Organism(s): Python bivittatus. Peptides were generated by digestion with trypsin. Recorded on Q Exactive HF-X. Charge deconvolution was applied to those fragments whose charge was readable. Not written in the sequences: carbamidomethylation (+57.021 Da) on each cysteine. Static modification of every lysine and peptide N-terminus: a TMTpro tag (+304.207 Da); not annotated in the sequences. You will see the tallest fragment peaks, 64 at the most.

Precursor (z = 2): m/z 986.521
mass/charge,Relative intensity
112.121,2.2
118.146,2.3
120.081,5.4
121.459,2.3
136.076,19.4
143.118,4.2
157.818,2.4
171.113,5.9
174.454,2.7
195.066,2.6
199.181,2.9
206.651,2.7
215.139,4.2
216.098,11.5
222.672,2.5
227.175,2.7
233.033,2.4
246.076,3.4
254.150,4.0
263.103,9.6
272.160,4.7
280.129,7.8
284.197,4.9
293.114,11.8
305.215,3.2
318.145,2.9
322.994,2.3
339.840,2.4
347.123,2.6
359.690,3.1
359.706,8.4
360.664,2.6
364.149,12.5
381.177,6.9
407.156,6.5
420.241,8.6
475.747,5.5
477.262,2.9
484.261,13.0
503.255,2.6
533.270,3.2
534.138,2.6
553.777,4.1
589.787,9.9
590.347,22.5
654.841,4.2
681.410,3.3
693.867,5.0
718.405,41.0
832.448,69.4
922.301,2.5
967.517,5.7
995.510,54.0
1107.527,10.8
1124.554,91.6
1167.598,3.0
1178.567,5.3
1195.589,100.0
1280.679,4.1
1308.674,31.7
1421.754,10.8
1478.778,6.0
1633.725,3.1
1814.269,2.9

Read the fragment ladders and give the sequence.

Neutral mass 1971.027 Da (precursor m/z 986.521, 2+).

b-ion series, N-terminus onward, starting at 1.007 (a proton):
b1 420.241: +419.234 = D with the terminal +304.21
b2 477.262: +57.021 = G
b3 590.347: +113.085 = L/I
b4 718.405: +128.058 = Q
b5 832.448: +114.043 = N
b6 995.510: +163.062 = Y
b7 1124.554: +129.044 = E
b8 1195.589: +71.035 = A
b9 1308.674: +113.085 = L/I
b10 1421.754: +113.080 = L/I
b11 1478.778: +57.024 = G
Last b -> MH+ - H2O (whole peptide): 475.25 = a gap, left open

The steps fix DGLQNYEALLG[gap 475.25], where a mass stands for residues that they leave open. L stands for leucine or isoleucine, which have the same mass.

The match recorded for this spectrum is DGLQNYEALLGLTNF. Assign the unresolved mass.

475.25 Da is LTNF, whose residues add up to 475.243.
The whole peptide comes to 1971.027 Da, against 1971.027 measured.

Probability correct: 99%
Identified fragments:
120.081	imm. F
136.076	imm. Y
143.118	internal GL-CO
171.113	internal GL
199.181	internal LL-CO
215.139	internal LT
216.098	internal TN
227.175	internal LL
254.150	internal GLT-H2O
263.103	y2-NH3
272.160	internal GLT
280.129	y2
284.197	internal LLG
293.114	internal YE
305.215	whole tag
364.149	y3-NH3
381.177	y3
407.156	internal NYE
420.241	b1
477.262	b2
533.270	y5-H2O
590.347	b3
718.405	b4
832.448	b5
967.517	a6
995.510	b6
1107.527	b7-NH3
1124.554	b7
1167.598	a8
1178.567	b8-NH3
1195.589	b8
1280.679	a9
1308.674	b9
1421.754	b10
1478.778	b11